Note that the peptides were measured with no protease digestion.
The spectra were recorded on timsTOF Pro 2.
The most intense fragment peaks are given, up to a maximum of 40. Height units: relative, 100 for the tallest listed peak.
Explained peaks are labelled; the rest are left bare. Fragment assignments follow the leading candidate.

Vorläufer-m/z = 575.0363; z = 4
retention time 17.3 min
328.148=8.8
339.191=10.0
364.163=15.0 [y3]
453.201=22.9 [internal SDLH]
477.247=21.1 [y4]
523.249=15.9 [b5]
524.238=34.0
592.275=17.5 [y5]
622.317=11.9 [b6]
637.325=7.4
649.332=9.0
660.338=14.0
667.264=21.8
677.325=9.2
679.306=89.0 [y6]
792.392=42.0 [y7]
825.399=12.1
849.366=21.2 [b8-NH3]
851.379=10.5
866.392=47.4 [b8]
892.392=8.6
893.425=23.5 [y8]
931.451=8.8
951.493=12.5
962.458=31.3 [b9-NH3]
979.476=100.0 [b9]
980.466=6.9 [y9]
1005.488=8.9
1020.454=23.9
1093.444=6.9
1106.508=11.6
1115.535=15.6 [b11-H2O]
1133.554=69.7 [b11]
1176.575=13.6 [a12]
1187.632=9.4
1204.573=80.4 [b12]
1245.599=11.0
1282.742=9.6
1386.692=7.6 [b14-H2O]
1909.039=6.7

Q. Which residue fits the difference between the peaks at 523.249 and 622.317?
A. The distance between the peaks is 99.068, which fits the residue mass of valine (V), 99.068.

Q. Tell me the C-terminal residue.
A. It is histidine (H).

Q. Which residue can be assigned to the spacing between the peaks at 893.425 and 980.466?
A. The difference is 87.041, which corresponds to serine (S), residue mass 87.032.

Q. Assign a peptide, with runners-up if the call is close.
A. KAADHVEDLPGALSTLSDLHAH (99%)

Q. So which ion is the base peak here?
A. Ion: b9. m/z: 979.476. Corresponds to the first 9 residues (KAADHVEDL), charge 1+.

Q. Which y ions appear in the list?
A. y3, y4, y5, y6, y7, y8 and y9.

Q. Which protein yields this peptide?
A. Hemoglobin subunit alpha-1/2 (Hba1, P01946), residues 69 to 90; it is shared, with other genes numbering 4.

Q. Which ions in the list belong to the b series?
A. b5, b6, b8, b9, b11 and b12.